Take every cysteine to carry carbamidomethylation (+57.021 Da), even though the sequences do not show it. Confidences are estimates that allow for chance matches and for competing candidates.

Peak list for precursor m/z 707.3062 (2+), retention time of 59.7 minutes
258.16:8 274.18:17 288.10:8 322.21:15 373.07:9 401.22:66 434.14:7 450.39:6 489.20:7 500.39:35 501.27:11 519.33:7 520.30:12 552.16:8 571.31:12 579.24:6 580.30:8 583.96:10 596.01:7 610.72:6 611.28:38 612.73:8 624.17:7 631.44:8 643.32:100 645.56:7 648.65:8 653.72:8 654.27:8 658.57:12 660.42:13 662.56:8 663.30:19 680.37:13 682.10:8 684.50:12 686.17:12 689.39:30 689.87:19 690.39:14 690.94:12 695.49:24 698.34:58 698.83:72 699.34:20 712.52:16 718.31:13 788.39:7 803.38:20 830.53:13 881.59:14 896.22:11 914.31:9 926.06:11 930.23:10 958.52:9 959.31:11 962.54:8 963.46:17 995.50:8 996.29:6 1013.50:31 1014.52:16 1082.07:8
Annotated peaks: b3 at 258.16; y2 at 274.18; b4 at 373.07; y4 at 500.39; y4 13C at 501.27; y5 at 571.31; parent-18^2 at 698.34; y6 at 718.31; b8 at 914.31
Rank 1: VGTDCYM[Oxidation]APEVR
Certainty: firm
Formula: C58H92N16O21S2
Monoisotopic mass: 1412.6064 Da
Error: -6.1 ppm
Matched intensity: 17%
Backbone bonds with an ion: 6 of 11
Measured neutral mass: 1412.598 Da
Order not shown by the fragments: V1-T3, C5-Y6, P9-E10, V11-R12

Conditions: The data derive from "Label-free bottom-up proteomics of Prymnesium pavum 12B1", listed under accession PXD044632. The origin of the sample is Prymnesium parvum. Conditions of this sample: strain: 12B1; material: lyophilized cell pellet; extract: tryptic peptides (urea/SDS lysate). Proteins were proteolysed with trypsin. Fragmentation by CID; spectra measured on Orbitrap Fusion. Low-resolution MS/MS; allow 0.5 m/z on fragment masses.